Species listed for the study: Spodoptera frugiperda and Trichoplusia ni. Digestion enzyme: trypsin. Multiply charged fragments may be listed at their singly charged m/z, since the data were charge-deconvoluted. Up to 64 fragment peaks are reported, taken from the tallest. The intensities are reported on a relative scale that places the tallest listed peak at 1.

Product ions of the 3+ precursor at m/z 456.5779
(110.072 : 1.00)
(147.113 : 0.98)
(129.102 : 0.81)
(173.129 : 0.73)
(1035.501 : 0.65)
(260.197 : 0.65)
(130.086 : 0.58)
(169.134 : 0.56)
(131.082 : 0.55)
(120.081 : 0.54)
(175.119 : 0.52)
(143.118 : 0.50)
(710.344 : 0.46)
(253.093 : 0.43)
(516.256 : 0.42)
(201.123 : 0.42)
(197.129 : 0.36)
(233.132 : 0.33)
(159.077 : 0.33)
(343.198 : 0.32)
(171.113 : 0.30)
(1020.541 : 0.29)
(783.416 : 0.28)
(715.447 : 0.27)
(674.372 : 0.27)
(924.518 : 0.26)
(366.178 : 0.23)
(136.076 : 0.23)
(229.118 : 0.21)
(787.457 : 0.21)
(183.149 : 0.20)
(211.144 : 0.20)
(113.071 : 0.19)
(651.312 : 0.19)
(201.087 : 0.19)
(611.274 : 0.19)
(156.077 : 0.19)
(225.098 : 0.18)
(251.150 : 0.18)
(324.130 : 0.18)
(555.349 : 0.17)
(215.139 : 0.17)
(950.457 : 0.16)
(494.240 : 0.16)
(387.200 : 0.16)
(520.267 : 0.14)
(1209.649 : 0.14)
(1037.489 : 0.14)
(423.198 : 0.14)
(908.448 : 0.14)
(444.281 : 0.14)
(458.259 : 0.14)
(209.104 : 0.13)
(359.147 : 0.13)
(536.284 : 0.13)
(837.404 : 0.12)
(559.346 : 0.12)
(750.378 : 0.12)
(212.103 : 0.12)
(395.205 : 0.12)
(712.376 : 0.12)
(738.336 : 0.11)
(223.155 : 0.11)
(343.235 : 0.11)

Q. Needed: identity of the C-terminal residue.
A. Lysine, written K.

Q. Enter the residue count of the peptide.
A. Residue count: 13.

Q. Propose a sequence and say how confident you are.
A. ASGIDHIDVAEIK
Certainty: 0.99

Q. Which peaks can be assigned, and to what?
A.
110.072	H immonium
129.102	y1-H2O+
130.086	y1-NH3+
131.082	a2+
147.113	y1+
159.077	b2+
260.197	y2+
366.178	internal IDH
423.198	internal GIDH
559.346	y5+
674.372	y6+
787.457	y7+
908.448	b9+
924.518	y8+
1209.649	y11+

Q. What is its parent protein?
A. Glyoxylate reductase/hydroxypyruvate reductase (LOC118272233, A0A9R0D8U9, Spodoptera frugiperda), residues 80 to 92 (not unique: other genes encoding it, 1).

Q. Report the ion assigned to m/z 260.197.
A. Ion y2+ is the peak at m/z 260.197: the last 2 residues (IK), charge 1+.

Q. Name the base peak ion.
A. Peak m/z 110.072 -> H immonium: the immonium ion of histidine.